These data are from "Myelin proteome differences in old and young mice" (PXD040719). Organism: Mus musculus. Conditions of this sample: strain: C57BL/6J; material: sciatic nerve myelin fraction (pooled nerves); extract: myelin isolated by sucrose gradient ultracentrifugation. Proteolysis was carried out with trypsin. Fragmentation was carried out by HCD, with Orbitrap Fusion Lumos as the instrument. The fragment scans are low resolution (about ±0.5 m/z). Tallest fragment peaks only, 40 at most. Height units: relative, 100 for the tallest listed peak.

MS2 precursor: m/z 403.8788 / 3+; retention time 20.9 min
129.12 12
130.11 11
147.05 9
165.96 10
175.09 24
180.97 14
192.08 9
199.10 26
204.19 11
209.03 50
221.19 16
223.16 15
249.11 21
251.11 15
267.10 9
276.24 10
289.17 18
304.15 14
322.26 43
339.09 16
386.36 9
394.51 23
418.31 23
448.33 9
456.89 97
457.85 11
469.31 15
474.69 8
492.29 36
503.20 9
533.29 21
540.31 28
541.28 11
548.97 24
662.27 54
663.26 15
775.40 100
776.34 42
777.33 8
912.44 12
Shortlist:
1. ILAHLEDENR: 0.99
Modified residues: none
Chemical formula: C51H84N16O18
Monoisotopic mass: 1208.6149 Da
Precursor mass error: -0.3 ppm
Matched intensity: 54%
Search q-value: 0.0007
Source protein: Dystrophin-related protein 2 (Drp2, Q05AA6)
Residues: 788-797
Observed mass: 1208.615 Da
Order not fixed by the main ion series: none
Interpreted peaks: 775.40 is y6, 456.89 is y7^2+, 662.27 is y5, 776.34 is y6 M+1, 492.29 is y8^2+, 175.09 is y1, 548.97 is y9^2+, 418.31 is y3, 533.29 is y4, 289.17 is y2, 339.09 is b6^2+, 663.26 is y5 M+1, 912.44 is y7, 267.10 is y4^2+